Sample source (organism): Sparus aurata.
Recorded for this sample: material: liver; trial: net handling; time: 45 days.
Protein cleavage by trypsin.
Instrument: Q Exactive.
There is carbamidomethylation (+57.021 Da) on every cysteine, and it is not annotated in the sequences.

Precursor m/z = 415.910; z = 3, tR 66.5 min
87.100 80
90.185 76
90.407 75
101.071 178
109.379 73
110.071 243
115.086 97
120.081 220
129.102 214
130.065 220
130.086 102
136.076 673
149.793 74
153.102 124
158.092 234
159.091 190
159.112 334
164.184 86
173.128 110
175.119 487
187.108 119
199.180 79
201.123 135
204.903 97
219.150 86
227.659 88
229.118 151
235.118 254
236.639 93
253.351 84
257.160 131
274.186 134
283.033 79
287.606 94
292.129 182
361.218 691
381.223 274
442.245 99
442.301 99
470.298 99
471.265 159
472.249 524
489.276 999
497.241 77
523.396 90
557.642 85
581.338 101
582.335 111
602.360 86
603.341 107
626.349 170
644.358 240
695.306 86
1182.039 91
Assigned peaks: y1 +R (175.119); y2 +V (274.186); y3 +S (361.218); y4 +Q (489.276); y5 +L (602.360); b4 (470.298); b6 +SS (644.358); y1-NH3 (158.092); y2-NH3 (257.160); y4-H2O (471.265); y4-NH3 (472.249); b6-H2O (626.349); a4 (442.301); int(SV-CO) (159.112); int(LS-CO) (173.128); int(SV) (187.108); int(LS) (201.123); int(LD) (229.118); imm(Q) (101.071)
Candidate sequences:
#1 KLDLSSLQSVR	almost certain
PTMs: none
Chemical formula: C53H96N16O18
Bond coverage: 6 of 10
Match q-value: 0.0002
Protein match: Si:ch211-107o10.3 (si:ch211-107o10.3, A0A671WFZ3)
Position in protein: 106-116
Protein's organism: Sparus aurata
Precursor neutral mass: 1244.708 Da
Stretches of unproven order: K1-L4